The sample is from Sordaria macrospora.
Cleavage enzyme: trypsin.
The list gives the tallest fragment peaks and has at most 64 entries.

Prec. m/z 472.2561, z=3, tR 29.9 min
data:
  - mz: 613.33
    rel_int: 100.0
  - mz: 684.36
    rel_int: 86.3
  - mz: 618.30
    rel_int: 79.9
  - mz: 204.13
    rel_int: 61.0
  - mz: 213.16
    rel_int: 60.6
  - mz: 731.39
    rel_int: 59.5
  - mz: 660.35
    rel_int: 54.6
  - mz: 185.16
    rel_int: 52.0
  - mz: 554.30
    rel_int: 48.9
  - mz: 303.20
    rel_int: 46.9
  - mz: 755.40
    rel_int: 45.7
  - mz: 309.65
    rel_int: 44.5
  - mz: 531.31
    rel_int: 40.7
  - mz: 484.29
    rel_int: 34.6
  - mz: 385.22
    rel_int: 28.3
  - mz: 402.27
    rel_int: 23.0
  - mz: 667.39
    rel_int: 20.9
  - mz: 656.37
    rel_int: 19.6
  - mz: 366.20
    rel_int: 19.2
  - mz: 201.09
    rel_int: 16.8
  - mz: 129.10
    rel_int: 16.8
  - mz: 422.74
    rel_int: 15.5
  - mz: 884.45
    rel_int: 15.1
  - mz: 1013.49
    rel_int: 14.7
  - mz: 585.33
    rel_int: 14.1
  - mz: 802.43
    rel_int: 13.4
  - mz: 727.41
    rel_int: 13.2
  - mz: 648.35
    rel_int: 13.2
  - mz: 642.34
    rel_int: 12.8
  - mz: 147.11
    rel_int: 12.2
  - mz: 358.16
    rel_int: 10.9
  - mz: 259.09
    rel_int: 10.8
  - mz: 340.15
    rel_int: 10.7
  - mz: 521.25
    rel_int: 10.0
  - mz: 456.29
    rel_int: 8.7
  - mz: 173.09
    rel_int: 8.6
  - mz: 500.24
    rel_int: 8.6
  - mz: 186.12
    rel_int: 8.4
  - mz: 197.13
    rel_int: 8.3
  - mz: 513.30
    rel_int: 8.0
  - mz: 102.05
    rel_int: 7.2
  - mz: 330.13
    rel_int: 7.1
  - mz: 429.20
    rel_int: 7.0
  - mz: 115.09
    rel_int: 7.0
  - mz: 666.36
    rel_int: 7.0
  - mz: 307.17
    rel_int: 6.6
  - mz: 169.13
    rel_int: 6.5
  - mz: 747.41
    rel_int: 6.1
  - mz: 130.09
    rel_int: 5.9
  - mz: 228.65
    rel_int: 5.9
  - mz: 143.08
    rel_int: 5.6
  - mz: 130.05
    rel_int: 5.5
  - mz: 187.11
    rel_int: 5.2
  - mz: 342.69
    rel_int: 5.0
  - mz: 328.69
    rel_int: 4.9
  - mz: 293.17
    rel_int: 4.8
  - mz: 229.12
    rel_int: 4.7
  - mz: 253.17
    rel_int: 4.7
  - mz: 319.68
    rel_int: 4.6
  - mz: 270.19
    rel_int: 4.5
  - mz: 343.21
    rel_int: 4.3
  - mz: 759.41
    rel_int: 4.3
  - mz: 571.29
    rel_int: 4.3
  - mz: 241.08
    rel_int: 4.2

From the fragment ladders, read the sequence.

The precursor sits at m/z 472.2561 with charge 3+, so the neutral mass is 1413.746 Da.

y ions, from the C-terminus, starting at water plus a proton (19.018):
y1 147.11: +128.09 = K
y2 204.13: +57.02 = G
y3 303.20: +99.07 = V
y4 402.27: +99.07 = V
y5 531.31: +129.04 = E
y6 660.35: +129.04 = E
y7 731.39: +71.04 = A
y8 802.43: +71.04 = A
What remains between the final y ion and the whole peptide (MH+)? 612.32 = a gap, not read here

For the b series, read from the N-terminus and start from a proton (1.007):
b2 270.19: +269.18 = a gap consistent with L/I + R
b3 385.22: +115.03 = D
b4 484.29: +99.07 = V
b5 613.33: +129.04 = E
b6 684.36: +71.03 = A
b7 755.40: +71.04 = A
b8 884.45: +129.05 = E
b9 1013.49: +129.04 = E

So far the sequence reads [gap 269.18]DVEAAEEVVGK, with masses in place of the unread parts.

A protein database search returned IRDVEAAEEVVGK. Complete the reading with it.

IR weighs 269.185, for the gap of 269.18.
The whole peptide comes to 1413.746 Da, against 1413.746 measured.

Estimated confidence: 0.99
Interpreted peaks: 147.11 (y1), 204.13 (y2), 303.20 (y3), 402.27 (y4), 531.31 (y5), 660.35 (y6), 731.39 (y7), 366.20 (y7++), 802.43 (y8), 270.19 (b2), 385.22 (b3), 484.29 (b4), 613.33 (b5), 307.17 (b5++), 684.36 (b6), 342.69 (b6++), 755.40 (b7), 884.45 (b8), 1013.49 (b9), 129.10 (y1-H2O), 130.09 (y1-NH3), 186.12 (y2-H2O), 187.11 (y2-NH3), 513.30 (y5-H2O), 253.17 (b2-NH3), 666.36 (b6-H2O), 456.29 (a4), 585.33 (a5), 656.37 (a6), 727.41 (a7), 115.09 (internal-AA-CO), 143.08 (internal-AA), 173.09 (internal-EA-CO), 201.09 (internal-EA), 229.12 (internal-VE), 241.08 (internal-EE-H2O), 259.09 (internal-EE), 330.13 (internal-AEE), 340.15 (internal-EEV-H2O), 358.16 (internal-EEV), 429.20 (internal-AEEV)